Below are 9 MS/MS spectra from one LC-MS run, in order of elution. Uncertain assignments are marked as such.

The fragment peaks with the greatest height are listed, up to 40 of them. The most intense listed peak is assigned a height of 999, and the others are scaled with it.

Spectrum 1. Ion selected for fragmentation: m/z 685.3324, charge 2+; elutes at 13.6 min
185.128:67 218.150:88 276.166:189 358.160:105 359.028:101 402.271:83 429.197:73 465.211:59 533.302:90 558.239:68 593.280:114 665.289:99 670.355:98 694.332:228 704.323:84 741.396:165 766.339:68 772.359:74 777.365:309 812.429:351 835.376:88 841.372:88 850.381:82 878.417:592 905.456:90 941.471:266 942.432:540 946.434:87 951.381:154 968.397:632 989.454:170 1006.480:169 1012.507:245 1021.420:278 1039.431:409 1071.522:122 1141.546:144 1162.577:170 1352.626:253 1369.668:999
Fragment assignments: 218.15 = y2+; 402.27 = y4+; 465.21 = b5+; 665.29 = b7+; 766.34 = b8+; 905.46 = y9+; 951.38 = b10-NH3+; 968.40 = b10+; 1021.42 = b11-H2O+; 1039.43 = b11+; 1369.67 = precursor+
Likeliest peptide: KGAADEATSDALAK plus a sodium ion in place of a proton (+21.982 Da), site not determined
Confidence: 40%

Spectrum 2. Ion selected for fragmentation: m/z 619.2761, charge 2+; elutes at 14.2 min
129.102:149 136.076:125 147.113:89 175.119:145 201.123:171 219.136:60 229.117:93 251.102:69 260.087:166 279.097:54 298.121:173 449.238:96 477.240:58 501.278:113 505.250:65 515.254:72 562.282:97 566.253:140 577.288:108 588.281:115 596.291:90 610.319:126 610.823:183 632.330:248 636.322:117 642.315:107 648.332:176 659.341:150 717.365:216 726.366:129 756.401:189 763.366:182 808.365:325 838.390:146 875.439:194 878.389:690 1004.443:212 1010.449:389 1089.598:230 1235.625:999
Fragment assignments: 129.10 = y1-H2O+; 147.11 = y1+; 260.09 = b3+; 566.25 = y11-H2O++; 632.33 = y6+; 763.37 = y7+; 878.39 = y8+
Likeliest peptide: SGDVDMAEADVK at M+1
Confidence: 90%
Chemical formula: C49H81N13O22S
Calculated monoisotopic mass: 1235.5340 Da
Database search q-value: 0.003

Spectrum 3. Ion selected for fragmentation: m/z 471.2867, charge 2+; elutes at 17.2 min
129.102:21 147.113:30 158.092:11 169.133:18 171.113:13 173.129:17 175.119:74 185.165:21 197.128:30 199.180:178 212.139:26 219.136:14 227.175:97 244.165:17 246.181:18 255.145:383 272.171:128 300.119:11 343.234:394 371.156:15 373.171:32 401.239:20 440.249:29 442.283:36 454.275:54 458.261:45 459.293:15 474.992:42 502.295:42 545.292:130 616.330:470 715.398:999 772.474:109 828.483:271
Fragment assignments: 129.10 = y1-H2O+; 147.11 = y1+; 169.13 = int PV-CO; 171.11 = int VA; 197.13 = int PV; 199.18 = a2+; 227.18 = b2+; 246.18 = y2+; 300.12 = int SDP; 343.23 = y3+; 371.16 = int ASDP; 373.17 = int VASD; 440.25 = y4-H2O+; 458.26 = y4+; 545.29 = y5+; 616.33 = y6+; 715.40 = y7+; 828.48 = y8+
Likeliest peptide: ILVASDPVK
Confidence: 99%
Chemical formula: C43H76N10O13
Calculated monoisotopic mass: 940.5593 Da
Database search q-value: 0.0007

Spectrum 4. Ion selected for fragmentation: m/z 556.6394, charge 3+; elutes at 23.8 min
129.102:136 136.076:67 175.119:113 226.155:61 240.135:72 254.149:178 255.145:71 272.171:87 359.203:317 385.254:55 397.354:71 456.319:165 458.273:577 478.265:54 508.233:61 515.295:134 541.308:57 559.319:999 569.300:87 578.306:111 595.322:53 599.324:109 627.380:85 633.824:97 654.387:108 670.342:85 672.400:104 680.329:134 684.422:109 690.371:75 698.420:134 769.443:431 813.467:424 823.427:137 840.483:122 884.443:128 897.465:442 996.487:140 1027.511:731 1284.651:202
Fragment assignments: 175.12 = y1+; 254.15 = b3-H2O+; 255.15 = y2-NH3+; 272.17 = y2+; 359.20 = y3+; 458.27 = y4+; 541.31 = y5-H2O+; 559.32 = y5+; 569.30 = y10-NH3++; 633.82 = y11-NH3++; 654.39 = y6-H2O+; 672.40 = y6+; 690.37 = y12-NH3++; 897.47 = y8+; 996.49 = b9+
Likeliest peptide: GTLLEKEE(-h2o)NITVSPR
Confidence: 30%
Next best: GTLLE(-h2o)KEENITVSPR [25%]; GT(-h2o)LLEKEENITVSPR [25%]; GTLLEKE(-h2o)ENITVSPR [10%]
Same sequence; the site is what is uncertain.

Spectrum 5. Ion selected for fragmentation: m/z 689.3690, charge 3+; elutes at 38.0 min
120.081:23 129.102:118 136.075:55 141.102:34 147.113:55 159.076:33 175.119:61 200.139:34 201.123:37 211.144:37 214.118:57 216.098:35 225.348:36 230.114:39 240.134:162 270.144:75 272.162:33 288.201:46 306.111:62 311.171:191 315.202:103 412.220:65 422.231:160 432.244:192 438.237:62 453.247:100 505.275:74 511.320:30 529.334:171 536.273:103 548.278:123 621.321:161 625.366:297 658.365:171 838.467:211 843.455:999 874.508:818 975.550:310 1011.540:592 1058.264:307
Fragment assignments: 129.10 = y1-H2O+; 147.11 = y1+; 159.08 = b2+; 230.11 = int SAA; 240.13 = int APA; 272.16 = b3+; 412.22 = b5-H2O+; 422.23 = y8++; 432.24 = y4+; 843.46 = y8+; 1011.54 = y10+
Likeliest peptide: SALSAALAGGPSAPAPSVQPSTK at M+1
Confidence: 90%
Chemical formula: C89H149N25O31
Calculated monoisotopic mass: 2064.0851 Da
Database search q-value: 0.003

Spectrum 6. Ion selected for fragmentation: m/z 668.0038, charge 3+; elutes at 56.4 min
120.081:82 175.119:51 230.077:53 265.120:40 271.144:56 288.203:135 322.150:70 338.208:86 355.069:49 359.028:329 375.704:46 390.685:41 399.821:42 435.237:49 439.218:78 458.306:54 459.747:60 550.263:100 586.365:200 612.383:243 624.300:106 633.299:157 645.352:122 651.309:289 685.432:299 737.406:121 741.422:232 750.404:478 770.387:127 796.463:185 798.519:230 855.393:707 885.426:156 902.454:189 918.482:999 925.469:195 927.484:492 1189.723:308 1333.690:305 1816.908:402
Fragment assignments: 120.08 = F immonium; 322.15 = b3+; 375.70 = y6++; 390.69 = b7-H2O++; 435.24 = b4+; 439.22 = y3+; 459.75 = y8++; 550.26 = b5+; 633.30 = b6-H2O+; 651.31 = b6+; 750.40 = y6+; 855.39 = b8+; 918.48 = y8+; 1333.69 = y13-H2O+
Likeliest peptide: (fo)-HVGIDTFGASAPAPTLYEK
Confidence: 40%

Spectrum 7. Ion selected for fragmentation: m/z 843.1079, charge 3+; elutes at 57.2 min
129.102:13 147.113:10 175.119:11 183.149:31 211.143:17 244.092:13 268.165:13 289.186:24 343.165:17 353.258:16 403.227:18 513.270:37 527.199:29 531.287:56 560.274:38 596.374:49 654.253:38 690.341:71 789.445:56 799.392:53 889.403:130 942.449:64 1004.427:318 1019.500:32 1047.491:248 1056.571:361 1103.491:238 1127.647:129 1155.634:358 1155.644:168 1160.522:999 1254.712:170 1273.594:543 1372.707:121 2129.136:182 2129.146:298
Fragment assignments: 129.10 = y1-H2O+; 147.11 = y1+; 183.15 = a2+; 211.14 = b2+; 244.09 = int EN; 268.17 = b3+; 289.19 = y3+; 403.23 = y4+; 531.29 = y5+; 560.27 = int PSEFV; 596.37 = b6+; 889.40 = y8+; 1004.43 = y9+; 1056.57 = b10+; 1103.49 = y10+; 1127.65 = a11+; 1155.64 = b11+; 1160.52 = y11+; 1254.71 = b12+; 1273.59 = y12+
Likeliest peptide: PLGLSKPSEFVVIGVDENDQNAAK
Confidence: 99%
Chemical formula: C111H179N29O38
Calculated monoisotopic mass: 2526.2966 Da
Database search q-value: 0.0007

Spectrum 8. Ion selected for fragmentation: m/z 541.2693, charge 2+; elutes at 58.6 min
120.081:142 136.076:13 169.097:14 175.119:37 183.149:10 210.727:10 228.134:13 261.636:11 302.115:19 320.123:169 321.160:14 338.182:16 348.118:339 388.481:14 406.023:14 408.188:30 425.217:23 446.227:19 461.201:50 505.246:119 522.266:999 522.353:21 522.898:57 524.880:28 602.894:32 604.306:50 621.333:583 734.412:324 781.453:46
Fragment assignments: 120.08 = F immonium; 136.08 = Y immonium; 175.12 = y1+; 261.64 = y4++; 320.12 = a3+; 338.18 = y2+; 348.12 = b3+; 408.19 = y3-NH3+; 425.22 = y3+; 461.20 = b4+; 505.25 = y4-NH3+; 522.27 = y4+; 604.31 = y5-NH3+; 621.33 = y5+; 734.41 = y6+
Likeliest peptide: (fo)-GDFLVPSYR
Confidence: 90%
Chemical formula: C50H72N12O15
Calculated monoisotopic mass: 1080.5240 Da
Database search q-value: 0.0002

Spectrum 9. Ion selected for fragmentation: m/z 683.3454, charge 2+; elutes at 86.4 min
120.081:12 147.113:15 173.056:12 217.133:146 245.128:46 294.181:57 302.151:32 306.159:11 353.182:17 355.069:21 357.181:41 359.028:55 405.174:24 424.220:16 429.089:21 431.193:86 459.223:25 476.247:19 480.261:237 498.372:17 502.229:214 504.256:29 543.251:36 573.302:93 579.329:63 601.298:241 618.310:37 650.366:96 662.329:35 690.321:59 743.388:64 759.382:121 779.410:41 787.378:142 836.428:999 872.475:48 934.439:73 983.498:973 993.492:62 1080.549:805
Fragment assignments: none made
Likeliest peptide: none found

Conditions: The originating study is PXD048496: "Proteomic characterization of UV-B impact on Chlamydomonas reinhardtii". Sample from Chlamydomonas reinhardtii. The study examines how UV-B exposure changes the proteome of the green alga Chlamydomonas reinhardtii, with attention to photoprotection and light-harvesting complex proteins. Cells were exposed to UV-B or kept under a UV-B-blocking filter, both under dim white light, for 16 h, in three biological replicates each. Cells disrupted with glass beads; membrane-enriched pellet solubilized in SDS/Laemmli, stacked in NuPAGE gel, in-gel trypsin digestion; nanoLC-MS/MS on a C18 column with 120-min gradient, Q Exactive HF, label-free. Sample conditions: material: cells, membrane-enriched pellet; treatment: control (UV-B blocked); time: 16 h; medium: High Salt Medium. Proteins were digested with trypsin. What were the spectra measured on? Q Exactive HF.